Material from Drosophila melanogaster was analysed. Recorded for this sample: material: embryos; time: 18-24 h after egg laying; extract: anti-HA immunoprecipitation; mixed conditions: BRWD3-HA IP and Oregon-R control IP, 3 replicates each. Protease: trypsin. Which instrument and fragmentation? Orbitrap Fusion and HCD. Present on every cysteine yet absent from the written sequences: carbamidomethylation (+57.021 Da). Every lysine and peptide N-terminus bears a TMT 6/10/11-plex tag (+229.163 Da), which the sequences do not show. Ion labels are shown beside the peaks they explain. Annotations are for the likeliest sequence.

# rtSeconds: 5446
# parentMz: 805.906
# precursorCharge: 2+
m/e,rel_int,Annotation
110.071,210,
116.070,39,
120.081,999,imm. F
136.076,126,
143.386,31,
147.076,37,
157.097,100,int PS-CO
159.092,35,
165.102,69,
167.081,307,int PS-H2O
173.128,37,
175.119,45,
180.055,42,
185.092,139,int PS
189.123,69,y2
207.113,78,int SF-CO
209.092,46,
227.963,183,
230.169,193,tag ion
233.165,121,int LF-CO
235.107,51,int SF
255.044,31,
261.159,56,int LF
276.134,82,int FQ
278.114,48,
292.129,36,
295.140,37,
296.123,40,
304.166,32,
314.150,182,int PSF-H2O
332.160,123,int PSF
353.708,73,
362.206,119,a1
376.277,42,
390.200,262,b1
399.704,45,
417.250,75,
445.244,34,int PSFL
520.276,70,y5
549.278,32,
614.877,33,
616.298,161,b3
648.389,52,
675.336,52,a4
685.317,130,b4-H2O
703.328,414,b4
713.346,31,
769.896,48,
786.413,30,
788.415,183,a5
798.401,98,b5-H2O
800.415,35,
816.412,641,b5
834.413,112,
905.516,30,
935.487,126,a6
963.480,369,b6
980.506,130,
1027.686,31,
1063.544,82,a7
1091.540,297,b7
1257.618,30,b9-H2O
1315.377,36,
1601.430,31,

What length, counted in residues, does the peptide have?
A total of 12 residues.

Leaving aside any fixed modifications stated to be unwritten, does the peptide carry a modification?
None.

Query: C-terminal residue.
Glycine, symbol G.

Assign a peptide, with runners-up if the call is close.
CPESLFQPSFLG (confidence 0.99)

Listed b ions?
b1, b3, b4, b5, b6 and b7.